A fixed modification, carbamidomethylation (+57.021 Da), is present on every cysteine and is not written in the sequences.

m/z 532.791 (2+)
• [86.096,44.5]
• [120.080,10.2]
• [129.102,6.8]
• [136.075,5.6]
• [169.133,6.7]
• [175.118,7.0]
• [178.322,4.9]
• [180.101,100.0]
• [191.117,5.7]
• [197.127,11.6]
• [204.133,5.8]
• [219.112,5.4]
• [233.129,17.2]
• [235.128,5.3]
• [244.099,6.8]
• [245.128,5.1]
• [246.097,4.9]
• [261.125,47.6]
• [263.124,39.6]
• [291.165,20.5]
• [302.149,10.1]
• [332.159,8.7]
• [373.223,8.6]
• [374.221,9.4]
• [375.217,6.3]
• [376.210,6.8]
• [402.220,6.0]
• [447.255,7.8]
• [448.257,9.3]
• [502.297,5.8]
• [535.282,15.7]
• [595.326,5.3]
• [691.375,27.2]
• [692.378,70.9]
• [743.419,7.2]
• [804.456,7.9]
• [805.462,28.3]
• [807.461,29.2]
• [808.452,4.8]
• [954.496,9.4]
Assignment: IM[+15.9949]IPFGVSGK - almost certain
Mods: oxidation on M2 | Chemical formula: C49H81N11O13S | Matched intensity: 34% | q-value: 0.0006 | Neutral mass: 1063.567 Da | Residues the ladder does not order: I1-M2, P4-F5, G6-V7, G9-K10
Annotation: 261.125 -> b2; 86.096 -> immonium L/I; 691.375 -> y7; 291.165 -> y3; 233.129 -> a2; 197.127 -> b2-CH4SO; 120.080 -> immonium F; 302.149 -> internal PFG; 804.456 -> y8; 447.255 -> y5; 129.102 -> y1-H2O; 204.133 -> y2

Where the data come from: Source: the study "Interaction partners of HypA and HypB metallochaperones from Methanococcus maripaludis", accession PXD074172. The sample was taken from Methanococcus maripaludis. Strep-tagged bait proteins purified on Strep-Tactin resin; bait-containing fractions combined and processed (some as gel bands); LC-MS/MS on Orbitrap Fusion Lumos. Conditions of this sample: material: Strep-Tactin affinity-purified protein complexes. Proteins were digested with trypsin. Data acquired on Orbitrap Fusion Lumos.